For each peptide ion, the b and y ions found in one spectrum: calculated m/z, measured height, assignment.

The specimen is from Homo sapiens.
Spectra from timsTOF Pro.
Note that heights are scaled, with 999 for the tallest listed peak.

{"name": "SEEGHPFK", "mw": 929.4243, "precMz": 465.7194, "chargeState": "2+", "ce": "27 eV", "moz": [217.082, 294.181, 346.124, 391.234, 528.293, 540.205, 585.314, 637.258, 714.357, 784.326, 843.400], "RelativeIntensity": [349, 388, 400, 327, 469, 448, 241, 237, 999, 478, 379], "annotation": ["b(2)", "y(2)", "b(3)", "y(3)", "y(4)", "b(5)", "y(5)", "b(6)", "y(6)", "b(7)", "y(7)"]}

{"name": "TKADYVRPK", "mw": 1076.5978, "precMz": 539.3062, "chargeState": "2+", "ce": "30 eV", "moz": [301.187, 499.335, 662.398, 777.425, 848.462, 976.557], "RelativeIntensity": [561, 487, 734, 401, 999, 512], "annotation": ["b(3)", "y(4)", "y(5)", "y(6)", "y(7)", "y(8)"]}

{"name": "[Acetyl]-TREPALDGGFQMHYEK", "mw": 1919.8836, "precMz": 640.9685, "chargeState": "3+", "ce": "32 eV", "moz": [215.108, 263.635, 413.209, 439.219, 520.237, 526.262, 707.318, 710.383, 811.369, 889.420, 1395.636], "RelativeIntensity": [719, 591, 459, 999, 662, 367, 912, 214, 734, 408, 662], "annotation": ["b(3)^2", "b(4)^2", "b(7)^2", "y(3)", "y(8)^2", "b(4)", "y(5)", "b(6)", "y(14)^2", "y(15)^2", "y(12)"]}

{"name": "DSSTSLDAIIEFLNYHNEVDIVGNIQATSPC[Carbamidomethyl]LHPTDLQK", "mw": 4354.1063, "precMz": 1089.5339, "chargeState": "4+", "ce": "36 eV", "moz": [478.178, 777.326, 890.410, 1003.494, 1075.008, 1208.609], "RelativeIntensity": [338, 543, 382, 999, 617, 543], "annotation": ["b(5)", "b(8)", "b(9)", "b(10)", "b(19)^2", "y(10)"]}

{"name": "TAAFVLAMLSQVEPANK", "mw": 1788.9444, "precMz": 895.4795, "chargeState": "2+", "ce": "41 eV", "moz": [391.198, 429.246, 490.266, 558.288, 603.350, 657.357, 674.387, 785.415, 805.428, 872.447, 918.512, 985.531, 1005.544, 1116.572, 1187.609, 1300.693, 1399.761], "RelativeIntensity": [691, 514, 485, 881, 492, 169, 367, 999, 66, 624, 279, 492, 551, 191, 558, 764, 441], "annotation": ["b(4)", "y(4)", "b(5)", "y(5)", "b(6)", "y(6)", "b(7)", "y(7)", "b(8)", "y(8)", "b(9)", "y(9)", "b(10)", "y(10)", "y(11)", "y(12)", "y(13)"]}

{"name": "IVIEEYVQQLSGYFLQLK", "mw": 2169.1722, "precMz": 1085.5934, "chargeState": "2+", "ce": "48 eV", "moz": [501.340, 584.329, 648.408, 747.392, 846.461, 868.493, 955.525, 974.519, 1068.609, 1102.578, 1324.726], "RelativeIntensity": [731, 422, 999, 738, 148, 309, 429, 697, 503, 550, 402], "annotation": ["y(4)", "b(5)", "y(5)", "b(6)", "b(7)", "y(7)", "y(8)", "b(8)", "y(9)", "b(9)", "y(11)"]}

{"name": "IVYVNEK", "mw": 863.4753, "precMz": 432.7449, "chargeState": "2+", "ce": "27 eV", "moz": [390.198, 475.292, 489.267, 652.330, 751.398], "RelativeIntensity": [440, 649, 553, 999, 395], "annotation": ["y(3)", "b(4)", "y(4)", "y(5)", "y(6)"]}

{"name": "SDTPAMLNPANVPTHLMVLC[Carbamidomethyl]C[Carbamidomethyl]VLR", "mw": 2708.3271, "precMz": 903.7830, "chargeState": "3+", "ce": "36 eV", "moz": [304.114, 472.204, 603.244, 650.838, 716.328, 749.888, 820.417, 891.962, 895.932, 919.485, 940.489, 945.466, 997.510, 998.461, 1054.052, 1119.573, 1155.091, 1163.610, 1203.617, 1401.716, 1498.769], "RelativeIntensity": [775, 410, 663, 783, 649, 738, 679, 276, 999, 492, 522, 507, 984, 693, 723, 671, 410, 149, 947, 67, 581], "annotation": ["b(3)", "b(5)", "b(6)", "y(10)^2", "b(7)", "y(12)^2", "y(6)", "y(15)^2", "b(17)^2", "y(7)", "y(16)^2", "b(18)^2", "y(17)^2", "b(10)", "y(18)^2", "y(19)^2", "y(20)^2", "y(9)", "y(21)^2", "y(11)", "y(12)"]}